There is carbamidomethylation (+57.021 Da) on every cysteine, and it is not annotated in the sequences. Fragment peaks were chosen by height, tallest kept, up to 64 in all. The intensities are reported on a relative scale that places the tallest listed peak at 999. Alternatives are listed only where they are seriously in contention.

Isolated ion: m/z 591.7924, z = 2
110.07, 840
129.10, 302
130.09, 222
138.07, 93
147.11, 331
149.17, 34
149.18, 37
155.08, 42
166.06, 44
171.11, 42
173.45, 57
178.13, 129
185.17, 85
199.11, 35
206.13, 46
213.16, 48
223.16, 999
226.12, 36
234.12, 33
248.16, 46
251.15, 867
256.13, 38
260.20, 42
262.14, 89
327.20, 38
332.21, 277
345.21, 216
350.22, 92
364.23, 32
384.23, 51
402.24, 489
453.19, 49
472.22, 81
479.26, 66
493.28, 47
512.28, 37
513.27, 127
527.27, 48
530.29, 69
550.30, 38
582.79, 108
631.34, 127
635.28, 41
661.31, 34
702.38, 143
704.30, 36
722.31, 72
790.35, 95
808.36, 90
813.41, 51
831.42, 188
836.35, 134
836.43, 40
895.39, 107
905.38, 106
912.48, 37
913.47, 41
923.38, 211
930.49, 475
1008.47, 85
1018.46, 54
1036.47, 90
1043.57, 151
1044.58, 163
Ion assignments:
* 147.11 = y1+
* 260.20 = y2+
* 527.27 = y9++
* 472.22 = b4+
* 635.28 = b5+
* 722.31 = b6+
* 836.35 = b7+
* 923.38 = b8+
* 1036.47 = b9+
* 129.10 = y1-H2O+
* 130.09 = y1-NH3+
* 530.29 = y5-H2O+
* 704.30 = b6-H2O+
* 905.38 = b8-H2O+
* 453.19 = b8-H2O++
* 1018.46 = b9-H2O+
* 808.36 = a7+
* 895.39 = a8+
* 1008.47 = a9+
* 582.79 = p-H2O++
Peptide candidates:
* ERADYSNSIK 99%
Modifications: none
Calculated monoisotopic mass: 1181.5677 Da
Precursor error: +2.2 ppm
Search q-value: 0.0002
Species: Fusobacterium nucleatum
Precursor neutral mass: 1181.570 Da
Order not shown by the fragments: R2-D4
Probably mixed in: HLVEATQGPTK [z=2] - y2+ 248.16, b2+ 251.15, y3+ 345.21, b3+ 350.22, y4+ 402.24, b4+ 479.26, b5+ 550.30, y6+ 631.34, y7+ 702.38, y8+ 831.42, b8+ 836.43, y9+ 930.49, y10+ 1043.57

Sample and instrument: Origin (species): Fusobacterium nucleatum subsp. nucleatum ATCC 23726. Experimental condition: strain: ATCC 23726; material: cells; genome: NZ_CP028109.1. The digest was prepared with trypsin. Instrument and fragmentation method: Orbitrap Fusion, HCD.